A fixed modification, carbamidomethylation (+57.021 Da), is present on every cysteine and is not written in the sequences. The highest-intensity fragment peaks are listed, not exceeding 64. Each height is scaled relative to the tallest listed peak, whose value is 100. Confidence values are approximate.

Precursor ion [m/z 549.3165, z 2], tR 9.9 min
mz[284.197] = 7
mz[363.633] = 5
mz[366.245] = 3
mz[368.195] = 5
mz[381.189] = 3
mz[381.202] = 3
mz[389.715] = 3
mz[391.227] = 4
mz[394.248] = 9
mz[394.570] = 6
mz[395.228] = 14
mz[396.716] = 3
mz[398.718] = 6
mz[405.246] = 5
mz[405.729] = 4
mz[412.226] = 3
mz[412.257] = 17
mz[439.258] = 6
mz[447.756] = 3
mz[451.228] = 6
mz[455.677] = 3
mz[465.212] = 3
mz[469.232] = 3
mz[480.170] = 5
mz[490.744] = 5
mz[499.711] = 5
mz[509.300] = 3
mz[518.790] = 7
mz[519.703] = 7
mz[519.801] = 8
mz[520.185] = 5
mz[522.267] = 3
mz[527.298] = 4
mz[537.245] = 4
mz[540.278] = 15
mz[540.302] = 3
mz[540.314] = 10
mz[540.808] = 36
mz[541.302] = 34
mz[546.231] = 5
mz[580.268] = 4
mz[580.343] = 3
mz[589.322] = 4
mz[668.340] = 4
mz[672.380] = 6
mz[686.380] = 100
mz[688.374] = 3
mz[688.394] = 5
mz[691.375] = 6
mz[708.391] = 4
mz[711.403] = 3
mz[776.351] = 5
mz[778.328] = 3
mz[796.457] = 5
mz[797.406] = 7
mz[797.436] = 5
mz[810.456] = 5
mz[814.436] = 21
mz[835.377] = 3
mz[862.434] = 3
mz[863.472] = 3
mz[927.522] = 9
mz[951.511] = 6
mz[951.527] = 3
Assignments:
y7	686.38
p-NH3++	540.81
y8	814.44
b3	412.26
internal-PAQTAA	540.28
b3-NH3	395.23
p-H2O++	540.31
y9	927.52
b3-H2O	394.25
y8-NH3	797.41
b2	284.20
y8-H2O++	398.72
b6-NH3	691.38
b6	708.39
y6	589.32
b7-NH3++	396.72
b9	951.53
b5	580.34
b4	509.30
b8-NH3	863.47
Leading candidate: K[Acetyl]LQPAQTAAK
ID confidence: possible, 45%
Other candidates: [Acetyl]-KLQPAQTAAK [possible, 45%]
The peaks do not settle the modification site.
Measured neutral mass: 1096.618 Da

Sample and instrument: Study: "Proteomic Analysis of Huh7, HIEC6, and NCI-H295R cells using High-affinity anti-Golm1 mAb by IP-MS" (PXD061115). Sample from Homo sapiens. Sample conditions: strain: HIEC-6; treatment: anti-Golm1 (GP73) antibody pull-down; extract: immunoprecipitation. Protease for the digest: trypsin. What were the spectra measured on? Bruker Daltonics timsTOF series.